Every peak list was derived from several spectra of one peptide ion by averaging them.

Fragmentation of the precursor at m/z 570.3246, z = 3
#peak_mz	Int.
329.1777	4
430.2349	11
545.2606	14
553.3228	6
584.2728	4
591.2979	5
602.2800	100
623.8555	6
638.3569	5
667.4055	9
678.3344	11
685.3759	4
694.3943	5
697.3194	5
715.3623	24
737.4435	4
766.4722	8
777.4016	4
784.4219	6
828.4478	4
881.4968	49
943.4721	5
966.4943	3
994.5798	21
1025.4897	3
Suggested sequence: SGAIKPLVDLLGN(+0.98)GTPR, secure
Matched intensity: 79%
Residues whose order the peaks leave open: S1-I4, K5-L7, G14-R17
Fragment annotation:
- 329.1777: b4+
- 430.2349: y4+
- 545.2606: y5+
- 584.2728: y6-H2O+
- 602.2800: y6+
- 667.4055: b7+
- 715.3623: y7+
- 766.4722: b8+
- 828.4478: y8+
- 881.4968: b9+
- 943.4721: y9+
- 994.5798: b10+

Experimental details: The origin of the sample is Zea mays. The technique used to fragment the peptides was CID.